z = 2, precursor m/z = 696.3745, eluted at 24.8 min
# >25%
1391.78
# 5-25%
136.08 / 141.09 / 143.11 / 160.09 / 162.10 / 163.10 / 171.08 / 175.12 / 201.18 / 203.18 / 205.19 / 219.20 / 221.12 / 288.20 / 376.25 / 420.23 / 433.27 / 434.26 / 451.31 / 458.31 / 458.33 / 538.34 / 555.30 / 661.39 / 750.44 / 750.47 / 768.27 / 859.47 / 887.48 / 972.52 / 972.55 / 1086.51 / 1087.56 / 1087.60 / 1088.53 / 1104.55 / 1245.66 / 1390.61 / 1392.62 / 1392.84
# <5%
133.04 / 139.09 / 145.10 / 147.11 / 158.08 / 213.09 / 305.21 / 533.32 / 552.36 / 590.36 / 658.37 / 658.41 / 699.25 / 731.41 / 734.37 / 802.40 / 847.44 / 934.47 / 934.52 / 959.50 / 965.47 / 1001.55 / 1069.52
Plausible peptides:
  (+304.21)-ENADLAGELR: 0.90
Molecular formula: C51[13C]7H98N17[15N]O21 | Cleavages seen: 5 of 9 | Species: Felis catus | Observed mass: 1390.734 Da | Order not shown by the fragments: N2-D4, A6-E8
Matched peaks: {"y1": 175.12, "b1": 434.26, "y2": 288.20, "b8": 1104.55, "intact tag": 305.21, "b4": 734.37, "b5": 847.44}

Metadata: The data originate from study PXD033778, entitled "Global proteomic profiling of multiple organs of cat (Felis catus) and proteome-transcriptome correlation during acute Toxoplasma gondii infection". Source species: Felis catus. Experimental condition: time: 7 days post-infection. The sample was digested using trypsin. MS instrument: TripleTOF 5600.